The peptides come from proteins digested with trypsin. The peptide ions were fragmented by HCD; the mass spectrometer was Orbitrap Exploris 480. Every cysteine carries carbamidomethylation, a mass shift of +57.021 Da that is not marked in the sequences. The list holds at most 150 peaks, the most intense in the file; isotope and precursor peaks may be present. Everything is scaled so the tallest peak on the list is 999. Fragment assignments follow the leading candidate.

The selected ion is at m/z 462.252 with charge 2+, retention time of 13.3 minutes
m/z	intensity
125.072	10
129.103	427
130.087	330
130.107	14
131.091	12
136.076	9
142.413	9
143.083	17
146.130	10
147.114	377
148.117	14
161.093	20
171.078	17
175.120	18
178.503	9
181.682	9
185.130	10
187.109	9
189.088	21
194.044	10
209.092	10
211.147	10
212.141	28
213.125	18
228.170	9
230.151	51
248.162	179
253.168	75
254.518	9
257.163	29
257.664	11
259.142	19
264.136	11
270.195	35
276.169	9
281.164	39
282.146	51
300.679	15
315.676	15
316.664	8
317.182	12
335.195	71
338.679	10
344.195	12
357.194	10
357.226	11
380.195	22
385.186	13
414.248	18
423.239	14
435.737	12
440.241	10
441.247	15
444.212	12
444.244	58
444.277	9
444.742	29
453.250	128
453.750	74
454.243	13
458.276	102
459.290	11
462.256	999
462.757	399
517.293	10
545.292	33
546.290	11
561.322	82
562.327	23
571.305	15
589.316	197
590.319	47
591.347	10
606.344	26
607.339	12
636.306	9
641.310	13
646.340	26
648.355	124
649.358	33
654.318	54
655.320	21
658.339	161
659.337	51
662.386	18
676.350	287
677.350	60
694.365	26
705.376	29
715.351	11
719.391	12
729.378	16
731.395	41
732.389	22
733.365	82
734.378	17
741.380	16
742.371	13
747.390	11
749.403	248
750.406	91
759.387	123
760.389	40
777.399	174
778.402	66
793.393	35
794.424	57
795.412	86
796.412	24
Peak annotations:
147.114: y(1)
248.162: y(2)
335.195: y(3)
654.318: y(6)
270.195: b(2)
357.226: b(3)
458.276: b(4)
589.316: b(5)
676.350: b(6)
338.679: b(6)++
777.399: b(7)
129.103: y(1)-H2O
130.087: y(1)-NH3
230.151: y(2)-H2O
317.182: y(3)-H2O
636.306: y(6)-H2O
793.393: y(7)-NH3
253.168: b(2)-NH3
441.247: b(4)-NH3
571.305: b(5)-H2O
658.339: b(6)-H2O
759.387: b(7)-H2O
380.195: b(7)-H2O++
561.322: a(5)
648.355: a(6)
749.403: a(7)
453.250: precursor-H2O++
462.256: precursor++
161.093: internal ST-CO
171.078: internal ST-H2O
189.088: internal ST
130.107: y(1)-H2O iso1
131.091: y(1)-NH3 iso1
148.117: y(1) iso1
453.750: precursor-H2O++ iso1
462.757: precursor++ iso1
562.327: a(5) iso1
590.319: b(5) iso1
649.358: a(6) iso1
655.320: y(6) iso1
659.337: b(6)-H2O iso1
677.350: b(6) iso1
750.406: a(7) iso1
760.389: b(7)-H2O iso1
778.402: b(7) iso1
Top hit: LRSTMSTK (0.99)
Mods: none; Chemical formula: C37H70N12O13S; Theoretical neutral mass: 922.4906 Da; Explained intensity: 81%